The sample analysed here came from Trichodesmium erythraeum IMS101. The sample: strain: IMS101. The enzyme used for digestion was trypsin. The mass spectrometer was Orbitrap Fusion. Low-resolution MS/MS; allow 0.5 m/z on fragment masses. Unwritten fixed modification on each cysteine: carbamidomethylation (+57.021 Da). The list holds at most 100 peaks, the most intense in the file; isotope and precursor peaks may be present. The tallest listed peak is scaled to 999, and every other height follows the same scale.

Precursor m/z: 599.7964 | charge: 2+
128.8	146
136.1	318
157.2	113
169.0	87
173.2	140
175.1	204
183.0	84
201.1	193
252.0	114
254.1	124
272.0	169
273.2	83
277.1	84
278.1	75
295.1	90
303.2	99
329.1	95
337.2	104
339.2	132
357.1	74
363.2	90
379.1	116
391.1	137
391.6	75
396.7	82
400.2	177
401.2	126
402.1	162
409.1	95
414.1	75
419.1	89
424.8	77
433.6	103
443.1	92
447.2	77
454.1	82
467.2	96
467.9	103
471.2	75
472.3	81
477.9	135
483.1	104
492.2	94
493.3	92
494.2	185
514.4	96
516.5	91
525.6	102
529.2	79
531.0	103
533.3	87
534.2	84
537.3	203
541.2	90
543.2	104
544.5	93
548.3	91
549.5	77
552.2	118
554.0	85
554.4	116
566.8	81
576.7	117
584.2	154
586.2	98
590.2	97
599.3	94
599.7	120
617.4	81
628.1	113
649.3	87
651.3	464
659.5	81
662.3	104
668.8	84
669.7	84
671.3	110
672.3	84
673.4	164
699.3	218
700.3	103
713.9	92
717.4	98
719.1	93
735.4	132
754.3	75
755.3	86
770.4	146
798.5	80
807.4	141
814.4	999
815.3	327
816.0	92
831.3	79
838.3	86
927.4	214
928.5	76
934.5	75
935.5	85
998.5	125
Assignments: y1 +R = 175.1, y2 +Q = 303.2, y4 +YA = 537.3, y5 +N = 651.3, y6 +Y = 814.4, y7 +I = 927.4, y8 +A = 998.5, b2 +EA = 201.1, b3 +A = 272.0, b5 +IY = 548.3, b6 +N = 662.3, b2-H2O = 183.0, b3-H2O = 254.1, a2 = 173.2, immonium Y = 136.1, y6 13C = 815.3, y7 13C = 928.5
Shortlist:
1. EAAIYNYAQR, 99%
PTMs: none; Theoretical neutral mass: 1197.5778 Da; Share of listed intensity explained: 32%; Bonds covered: 7 of 9; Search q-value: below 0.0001; Protein's organism: Trichodesmium erythraeum; Measured neutral mass: 1197.578 Da